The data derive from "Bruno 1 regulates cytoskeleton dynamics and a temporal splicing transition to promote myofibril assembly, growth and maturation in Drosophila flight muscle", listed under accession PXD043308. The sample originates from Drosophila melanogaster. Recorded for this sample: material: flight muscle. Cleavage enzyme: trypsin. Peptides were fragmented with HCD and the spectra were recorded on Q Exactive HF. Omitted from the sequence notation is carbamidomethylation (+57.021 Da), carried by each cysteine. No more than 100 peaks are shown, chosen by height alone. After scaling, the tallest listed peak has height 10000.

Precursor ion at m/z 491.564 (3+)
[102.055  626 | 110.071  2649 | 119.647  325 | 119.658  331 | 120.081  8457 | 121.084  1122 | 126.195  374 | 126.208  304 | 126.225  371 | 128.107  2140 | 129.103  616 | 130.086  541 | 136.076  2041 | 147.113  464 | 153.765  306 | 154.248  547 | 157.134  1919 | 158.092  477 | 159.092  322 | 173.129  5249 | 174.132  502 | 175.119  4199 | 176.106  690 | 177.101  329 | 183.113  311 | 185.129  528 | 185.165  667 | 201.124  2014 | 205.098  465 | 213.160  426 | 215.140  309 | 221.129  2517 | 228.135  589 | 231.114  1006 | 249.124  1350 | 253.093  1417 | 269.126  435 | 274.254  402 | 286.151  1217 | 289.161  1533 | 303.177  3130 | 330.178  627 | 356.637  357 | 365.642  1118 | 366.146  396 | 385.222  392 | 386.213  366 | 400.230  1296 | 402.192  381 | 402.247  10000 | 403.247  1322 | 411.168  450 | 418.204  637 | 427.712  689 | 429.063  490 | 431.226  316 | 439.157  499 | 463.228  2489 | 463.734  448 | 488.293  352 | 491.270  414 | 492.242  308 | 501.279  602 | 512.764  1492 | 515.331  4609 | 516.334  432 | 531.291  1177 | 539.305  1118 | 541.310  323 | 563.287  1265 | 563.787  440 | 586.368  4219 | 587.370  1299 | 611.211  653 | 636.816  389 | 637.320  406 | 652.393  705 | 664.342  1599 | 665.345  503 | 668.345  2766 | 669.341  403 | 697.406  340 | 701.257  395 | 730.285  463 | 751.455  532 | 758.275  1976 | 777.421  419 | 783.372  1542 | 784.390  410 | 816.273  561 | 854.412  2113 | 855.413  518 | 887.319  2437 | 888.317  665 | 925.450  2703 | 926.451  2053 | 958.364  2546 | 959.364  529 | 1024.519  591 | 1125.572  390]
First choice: ADDHN(deam)GFEAIVQR
Posterior probability: 95%
Elemental formula: C62H93N19O23
Intensity explained: 50%
Cleavages seen: 8 of 12
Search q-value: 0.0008
From protein: Cuticular protein 30B (Cpr30B, Q9VLB1)
Location: 79-91
Taxon: Drosophila melanogaster
Peak annotations:
402.25,y3
120.08,immonium F
515.33,y4
586.37,y5
175.12,y1
303.18,y2
110.07,immonium H
958.36,b9
887.32,b8
758.28,b7
157.13,int AI-CO
253.09,int DH
403.25,y3 iso1
587.37,y5 iso1
286.15,y2-NH3
121.08,immonium F iso1
185.17,int IV-CO
888.32,b8 iso1
611.21,b6
102.06,immonium E
228.14,int VQ
959.36,b9 iso1
185.13,int AI
439.16,b4
158.09,y1-NH3
205.10,int GF
730.29,a7
516.33,y4 iso1
213.16,int IV
385.22,y3-NH3
697.41,y6-H2O
177.10,int GF-CO